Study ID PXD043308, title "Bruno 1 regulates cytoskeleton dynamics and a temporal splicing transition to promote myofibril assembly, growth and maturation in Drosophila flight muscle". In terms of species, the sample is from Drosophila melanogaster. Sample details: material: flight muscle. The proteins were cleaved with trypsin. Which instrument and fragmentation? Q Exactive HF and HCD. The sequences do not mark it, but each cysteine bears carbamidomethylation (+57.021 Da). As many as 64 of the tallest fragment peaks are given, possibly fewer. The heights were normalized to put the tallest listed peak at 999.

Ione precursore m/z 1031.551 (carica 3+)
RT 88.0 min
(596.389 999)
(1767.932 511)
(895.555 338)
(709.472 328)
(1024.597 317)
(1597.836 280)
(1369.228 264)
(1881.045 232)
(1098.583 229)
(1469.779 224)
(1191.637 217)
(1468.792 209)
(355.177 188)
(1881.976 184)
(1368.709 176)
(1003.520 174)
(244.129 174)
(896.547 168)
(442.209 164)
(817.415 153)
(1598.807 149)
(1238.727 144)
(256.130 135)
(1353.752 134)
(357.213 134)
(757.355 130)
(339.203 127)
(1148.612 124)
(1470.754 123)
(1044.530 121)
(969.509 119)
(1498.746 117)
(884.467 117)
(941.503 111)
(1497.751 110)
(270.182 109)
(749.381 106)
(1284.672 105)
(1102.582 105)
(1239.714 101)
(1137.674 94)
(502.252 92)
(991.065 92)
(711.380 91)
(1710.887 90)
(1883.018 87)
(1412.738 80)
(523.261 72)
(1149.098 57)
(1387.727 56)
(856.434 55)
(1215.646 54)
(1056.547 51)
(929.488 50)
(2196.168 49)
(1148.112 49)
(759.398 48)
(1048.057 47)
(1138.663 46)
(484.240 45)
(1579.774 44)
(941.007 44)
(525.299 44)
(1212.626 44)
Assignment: LGVSPAWSVTDVIGLEDDTLEWIPRPVK (0.99)
Modifications: none; Theoretical neutral mass: 3091.6230 Da; Explained intensity: 62%; From protein: Ubiquitin carboxyl-terminal hydrolase (Uch, P35122); Organism: Drosophila melanogaster; Residues the ladder does not order: L1-V3, P5-A6, D11-V12, P24-K28
Peak identities:
244.129: int(GVS)
256.130: int(SPA)
270.182: b3
339.203: b4-H2O
355.177: int(PAW)
357.213: b4
442.209: int(SPAW)
525.299: b6
596.389: y5
709.472: y6
711.380: b7
884.467: y15²⁺
895.555: y7
941.007: y16²⁺
1024.597: y8
1048.057: y18²⁺
1098.583: y19²⁺
1137.674: y9
1148.112: y20²⁺
1148.612: y20²⁺ isotope
1191.637: y21²⁺
1212.626: b12
1238.727: y10
1284.672: y22²⁺
1353.752: y11
1368.709: y24²⁺
1468.792: y12
1597.836: y13
1710.887: y14
1767.932: y15
2196.168: y19